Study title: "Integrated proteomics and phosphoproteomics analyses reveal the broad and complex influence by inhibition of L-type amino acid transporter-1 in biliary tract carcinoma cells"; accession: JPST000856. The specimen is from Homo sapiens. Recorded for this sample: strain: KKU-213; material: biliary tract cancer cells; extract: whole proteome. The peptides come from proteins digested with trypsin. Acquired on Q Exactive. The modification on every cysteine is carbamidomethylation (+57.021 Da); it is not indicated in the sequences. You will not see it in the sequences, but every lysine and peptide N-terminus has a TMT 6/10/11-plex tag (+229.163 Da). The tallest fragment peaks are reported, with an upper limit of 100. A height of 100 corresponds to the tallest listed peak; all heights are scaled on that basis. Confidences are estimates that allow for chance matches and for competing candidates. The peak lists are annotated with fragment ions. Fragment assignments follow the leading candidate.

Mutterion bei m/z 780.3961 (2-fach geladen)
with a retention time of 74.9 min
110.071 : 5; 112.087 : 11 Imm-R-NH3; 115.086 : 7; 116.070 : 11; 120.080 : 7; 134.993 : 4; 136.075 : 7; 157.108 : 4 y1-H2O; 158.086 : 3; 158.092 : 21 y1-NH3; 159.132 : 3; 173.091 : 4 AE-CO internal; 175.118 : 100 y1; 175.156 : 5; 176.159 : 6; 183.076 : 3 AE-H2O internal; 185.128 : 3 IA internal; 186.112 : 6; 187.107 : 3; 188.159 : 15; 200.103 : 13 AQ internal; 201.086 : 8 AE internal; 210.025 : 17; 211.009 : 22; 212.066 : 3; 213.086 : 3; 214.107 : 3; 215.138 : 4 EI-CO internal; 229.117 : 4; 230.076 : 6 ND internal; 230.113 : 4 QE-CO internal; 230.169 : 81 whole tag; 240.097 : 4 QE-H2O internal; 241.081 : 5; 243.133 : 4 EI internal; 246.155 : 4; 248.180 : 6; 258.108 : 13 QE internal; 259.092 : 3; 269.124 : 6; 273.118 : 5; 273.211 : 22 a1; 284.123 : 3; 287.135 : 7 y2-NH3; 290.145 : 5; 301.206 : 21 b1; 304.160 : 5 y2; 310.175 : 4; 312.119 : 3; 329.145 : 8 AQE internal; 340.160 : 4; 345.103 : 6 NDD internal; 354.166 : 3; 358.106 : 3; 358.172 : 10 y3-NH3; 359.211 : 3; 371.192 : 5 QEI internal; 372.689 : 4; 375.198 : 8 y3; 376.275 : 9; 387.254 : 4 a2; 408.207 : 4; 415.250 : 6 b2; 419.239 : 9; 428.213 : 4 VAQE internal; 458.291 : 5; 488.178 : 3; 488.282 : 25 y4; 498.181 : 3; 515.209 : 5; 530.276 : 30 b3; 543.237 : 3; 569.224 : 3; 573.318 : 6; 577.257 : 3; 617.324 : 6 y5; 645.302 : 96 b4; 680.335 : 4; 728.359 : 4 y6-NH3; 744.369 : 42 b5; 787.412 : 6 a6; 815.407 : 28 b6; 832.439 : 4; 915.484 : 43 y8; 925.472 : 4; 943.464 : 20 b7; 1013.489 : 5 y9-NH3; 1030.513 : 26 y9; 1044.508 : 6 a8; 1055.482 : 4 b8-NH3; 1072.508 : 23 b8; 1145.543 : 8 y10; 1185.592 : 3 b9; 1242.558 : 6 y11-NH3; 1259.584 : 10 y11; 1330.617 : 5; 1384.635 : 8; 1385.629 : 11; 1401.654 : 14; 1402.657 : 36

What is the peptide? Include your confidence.
1. ANDDVAQEIAER, very high, 99%